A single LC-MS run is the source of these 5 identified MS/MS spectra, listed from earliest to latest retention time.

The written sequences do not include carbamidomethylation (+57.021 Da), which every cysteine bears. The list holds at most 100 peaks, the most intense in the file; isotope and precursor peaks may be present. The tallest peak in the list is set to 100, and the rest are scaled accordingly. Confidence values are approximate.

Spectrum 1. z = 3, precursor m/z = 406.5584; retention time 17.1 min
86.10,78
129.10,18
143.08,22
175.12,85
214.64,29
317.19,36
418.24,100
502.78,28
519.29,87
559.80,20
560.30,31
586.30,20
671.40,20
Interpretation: VNDRTITTAAR - high, 99%
Formula: C49H88N18O18 | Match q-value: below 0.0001 | Neutral mass: 1216.653 Da
Annotation: 175.12 = y1; 317.19 = y3; 418.24 = y4; 519.29 = y5; 502.78 = y9++; 559.80 = y10++; 586.30 = b5; 143.08 = int AA; 86.10 = imm. L/I

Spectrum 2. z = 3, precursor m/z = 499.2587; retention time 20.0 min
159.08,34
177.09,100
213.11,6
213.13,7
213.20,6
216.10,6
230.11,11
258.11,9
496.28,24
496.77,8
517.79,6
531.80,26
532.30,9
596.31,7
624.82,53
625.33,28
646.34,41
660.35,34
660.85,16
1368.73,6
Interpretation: RAPRNEAPVAEGASA - fairly high, 90%
Formula: C61H102N22O22 | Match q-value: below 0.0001 | Neutral mass: 1494.754 Da
Annotation: 177.09 = y2; 496.28 = b9++; 531.80 = b10++; 596.31 = b11++; 624.82 = b12++; 660.35 = b13++; 159.08 = y2-H2O; 230.11 = y3-H2O; 216.10 = int GAS; 258.11 = int AEG; 532.30 = b10++ isotope; 625.33 = b12++ isotope; 660.85 = b13++ isotope

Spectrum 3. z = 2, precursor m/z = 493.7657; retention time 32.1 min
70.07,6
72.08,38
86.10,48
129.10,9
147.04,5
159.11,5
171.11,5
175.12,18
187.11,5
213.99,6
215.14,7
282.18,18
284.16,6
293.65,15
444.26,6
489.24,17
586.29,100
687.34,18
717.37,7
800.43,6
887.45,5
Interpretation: VSLTPAGADR - high, 99%
Formula: C41H71N13O15 | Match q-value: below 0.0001 | Neutral mass: 985.517 Da
Annotation: 175.12 = y1; 489.24 = y5; 586.29 = y6; 293.65 = y6++; 687.34 = y7; 800.43 = y8; 887.45 = y9; 187.11 = b2; 282.18 = b3-H2O; 159.11 = a2; 215.14 = int LT; 70.07 = imm. P; 72.08 = imm. V; 86.10 = imm. L/I

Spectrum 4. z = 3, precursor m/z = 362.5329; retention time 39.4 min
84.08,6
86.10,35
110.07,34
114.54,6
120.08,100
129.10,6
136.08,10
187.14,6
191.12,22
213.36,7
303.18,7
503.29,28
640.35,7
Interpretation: FAGGLHSIAGR - fairly high, 90%
Formula: C48H76N16O13 | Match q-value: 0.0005 | Neutral mass: 1084.577 Da
Annotation: 303.18 = y3; 503.29 = y5; 640.35 = y6; 191.12 = a2; 86.10 = imm. L/I; 110.07 = imm. H; 120.08 = imm. F

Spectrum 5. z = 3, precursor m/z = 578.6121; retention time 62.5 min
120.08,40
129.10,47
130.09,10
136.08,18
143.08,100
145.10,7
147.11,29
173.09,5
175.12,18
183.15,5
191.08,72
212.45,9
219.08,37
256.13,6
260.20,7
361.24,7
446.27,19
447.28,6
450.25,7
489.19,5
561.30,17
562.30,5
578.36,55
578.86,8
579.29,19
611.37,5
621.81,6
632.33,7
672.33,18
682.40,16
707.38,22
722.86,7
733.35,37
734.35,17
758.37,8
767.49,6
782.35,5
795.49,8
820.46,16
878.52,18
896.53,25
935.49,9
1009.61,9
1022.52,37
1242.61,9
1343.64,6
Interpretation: SMATTGYSDLKEFQR - high, 99%
Formula: C74H116N20O26S | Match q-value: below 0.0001 | Neutral mass: 1732.814 Da
Annotation: 175.12 = y1; 450.25 = y3; 707.38 = y5; 820.46 = y6; 935.49 = y7; 1022.52 = y8; 1242.61 = y10; 621.81 = y10++; 1343.64 = y11; 672.33 = y11++; 722.86 = y12++; 758.37 = y13++; 219.08 = b2; 191.08 = a2; 145.10 = int AT-CO; 173.09 = int AT; 120.08 = imm. F; 136.08 = imm. Y

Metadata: The analysed material came from Microbacterium sp. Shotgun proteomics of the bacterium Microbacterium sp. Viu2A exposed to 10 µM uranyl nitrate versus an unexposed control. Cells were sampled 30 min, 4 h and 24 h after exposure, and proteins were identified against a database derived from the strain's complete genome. Sample conditions: strain: Viu2A. Protein digestion was performed with trypsin. Instrument: Q Exactive HF.